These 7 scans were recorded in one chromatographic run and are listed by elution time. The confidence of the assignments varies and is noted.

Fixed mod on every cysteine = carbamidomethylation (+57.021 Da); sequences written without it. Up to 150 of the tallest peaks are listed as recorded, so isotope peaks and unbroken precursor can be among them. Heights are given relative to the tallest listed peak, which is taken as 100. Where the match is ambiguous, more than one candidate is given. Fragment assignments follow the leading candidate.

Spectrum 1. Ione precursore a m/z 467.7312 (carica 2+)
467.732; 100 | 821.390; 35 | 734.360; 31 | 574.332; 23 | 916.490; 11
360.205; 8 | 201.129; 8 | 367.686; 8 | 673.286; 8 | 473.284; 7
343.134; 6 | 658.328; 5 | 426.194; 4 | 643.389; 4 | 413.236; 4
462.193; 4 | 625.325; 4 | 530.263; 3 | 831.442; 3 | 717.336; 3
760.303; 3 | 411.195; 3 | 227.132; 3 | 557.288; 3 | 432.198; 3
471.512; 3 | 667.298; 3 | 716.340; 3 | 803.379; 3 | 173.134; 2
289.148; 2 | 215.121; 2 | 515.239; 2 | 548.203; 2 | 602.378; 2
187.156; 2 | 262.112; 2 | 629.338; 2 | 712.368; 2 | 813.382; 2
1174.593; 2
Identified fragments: none
ID: none found

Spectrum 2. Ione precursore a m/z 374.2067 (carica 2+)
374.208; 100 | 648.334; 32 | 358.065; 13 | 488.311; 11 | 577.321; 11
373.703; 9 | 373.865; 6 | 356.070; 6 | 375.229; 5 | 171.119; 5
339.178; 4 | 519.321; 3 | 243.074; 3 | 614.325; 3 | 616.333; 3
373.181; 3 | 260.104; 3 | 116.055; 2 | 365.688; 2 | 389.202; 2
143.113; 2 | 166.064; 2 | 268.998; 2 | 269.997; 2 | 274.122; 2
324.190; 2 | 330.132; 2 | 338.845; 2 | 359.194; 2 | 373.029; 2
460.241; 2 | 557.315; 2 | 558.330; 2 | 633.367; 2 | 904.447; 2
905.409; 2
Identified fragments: none
ID: unidentified

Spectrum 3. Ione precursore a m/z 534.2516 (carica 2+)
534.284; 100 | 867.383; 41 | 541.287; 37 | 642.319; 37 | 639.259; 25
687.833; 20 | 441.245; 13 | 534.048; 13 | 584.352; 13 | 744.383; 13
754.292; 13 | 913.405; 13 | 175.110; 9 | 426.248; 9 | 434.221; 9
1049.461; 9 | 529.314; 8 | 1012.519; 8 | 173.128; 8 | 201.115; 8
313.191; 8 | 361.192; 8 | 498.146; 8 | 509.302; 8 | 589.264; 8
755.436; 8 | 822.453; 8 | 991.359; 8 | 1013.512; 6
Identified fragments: none
ID: unassigned

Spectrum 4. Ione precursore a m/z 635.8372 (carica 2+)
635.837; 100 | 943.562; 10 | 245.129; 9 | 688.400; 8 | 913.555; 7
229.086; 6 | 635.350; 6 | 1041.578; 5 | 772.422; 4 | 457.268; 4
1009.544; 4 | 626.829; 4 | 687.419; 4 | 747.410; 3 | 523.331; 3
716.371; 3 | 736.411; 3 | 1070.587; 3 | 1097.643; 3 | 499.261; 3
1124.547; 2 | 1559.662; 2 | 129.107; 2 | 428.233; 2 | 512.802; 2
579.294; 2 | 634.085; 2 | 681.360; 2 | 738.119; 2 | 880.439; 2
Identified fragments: 688.400 -> y6, 913.555 -> y8, 229.086 -> b2, 880.439 -> b8, 1124.547 -> b10, 512.802 -> y9-H2O^2+, 626.829 -> prec-H2O^2+, 635.837 -> prec^2+
ID: [Acetyl]-ADEPKPISPFK
Probability: 0.75
Could also be: another sequence or form [0.25]

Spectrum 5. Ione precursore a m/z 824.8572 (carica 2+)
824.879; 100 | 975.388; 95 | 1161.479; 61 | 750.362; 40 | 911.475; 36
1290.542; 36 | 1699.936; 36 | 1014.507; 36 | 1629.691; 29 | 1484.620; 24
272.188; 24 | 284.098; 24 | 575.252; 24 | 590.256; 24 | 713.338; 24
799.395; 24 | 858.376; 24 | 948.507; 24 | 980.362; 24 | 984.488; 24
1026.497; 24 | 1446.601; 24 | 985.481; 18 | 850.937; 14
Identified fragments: 975.388 -> y6, 1161.479 -> y7, 1290.542 -> y8
ID: VSTAEWCFCFWR
Probability: 0.80
Could also be: another sequence or form [0.20]

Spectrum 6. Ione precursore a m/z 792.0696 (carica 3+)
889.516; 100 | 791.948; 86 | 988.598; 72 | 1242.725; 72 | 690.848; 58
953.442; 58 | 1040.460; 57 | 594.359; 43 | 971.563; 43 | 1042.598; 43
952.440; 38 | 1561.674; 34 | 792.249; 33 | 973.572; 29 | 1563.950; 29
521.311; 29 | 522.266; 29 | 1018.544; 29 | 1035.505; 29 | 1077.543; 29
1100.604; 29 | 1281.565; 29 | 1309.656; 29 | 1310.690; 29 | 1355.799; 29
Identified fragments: none
ID: no reliable match

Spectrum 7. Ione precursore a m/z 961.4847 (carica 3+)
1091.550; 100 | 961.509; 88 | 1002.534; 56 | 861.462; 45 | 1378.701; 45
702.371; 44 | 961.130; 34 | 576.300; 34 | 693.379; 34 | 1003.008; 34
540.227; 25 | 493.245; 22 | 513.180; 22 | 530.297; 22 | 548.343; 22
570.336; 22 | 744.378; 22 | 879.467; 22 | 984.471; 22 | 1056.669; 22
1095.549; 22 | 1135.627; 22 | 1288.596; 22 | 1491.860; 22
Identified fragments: none
ID: not identified

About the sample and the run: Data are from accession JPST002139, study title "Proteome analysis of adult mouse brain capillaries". The sample analysed here came from Mus musculus. The sample: time: adult. Proteins were proteolysed with trypsin. Recorded on TripleTOF 5600.